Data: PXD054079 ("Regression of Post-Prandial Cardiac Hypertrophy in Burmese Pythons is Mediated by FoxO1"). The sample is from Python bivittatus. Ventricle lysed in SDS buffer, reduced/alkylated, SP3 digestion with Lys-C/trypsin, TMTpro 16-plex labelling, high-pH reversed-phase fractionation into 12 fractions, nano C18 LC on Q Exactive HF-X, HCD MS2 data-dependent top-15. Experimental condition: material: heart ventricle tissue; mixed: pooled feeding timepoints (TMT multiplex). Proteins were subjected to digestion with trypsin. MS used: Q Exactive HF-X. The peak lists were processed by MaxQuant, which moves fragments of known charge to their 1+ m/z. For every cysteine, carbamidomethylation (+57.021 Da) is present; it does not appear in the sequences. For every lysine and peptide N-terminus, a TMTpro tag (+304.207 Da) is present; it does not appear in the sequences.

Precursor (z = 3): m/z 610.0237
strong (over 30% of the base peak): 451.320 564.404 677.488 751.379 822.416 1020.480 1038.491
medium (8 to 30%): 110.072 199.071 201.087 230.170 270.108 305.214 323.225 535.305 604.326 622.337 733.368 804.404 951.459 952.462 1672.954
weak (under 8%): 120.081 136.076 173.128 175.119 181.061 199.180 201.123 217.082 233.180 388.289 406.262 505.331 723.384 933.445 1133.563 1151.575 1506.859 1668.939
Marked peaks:
y1 451.320
b4 751.379
y2 564.404
b7-H2O 1020.480
b5 822.416
y3 677.488
b7 1038.491
b4-H2O 733.368
b2 535.305
b3 622.337
int ES-H2O 199.071
int EA 201.087
b3-H2O 604.326
tag ion 305.214
b5-H2O 804.404
b6 951.459
b8-H2O 1133.563
b8 1151.575
a4 723.384
b1 406.262
int ES 217.082
int SL 201.123
int SL-CO 173.128
b6-H2O 933.445
Candidate peptides:
1. TESEAESLLIK, very high
PTMs: only the fixed ones
Formula: C68[13C]14H140N14[15N]4O27
Monoisotopic mass: 1827.0486 Da
Share of listed intensity explained: 82%
Bond coverage: 10 of 10
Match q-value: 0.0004
Protein's organism: Python bivittatus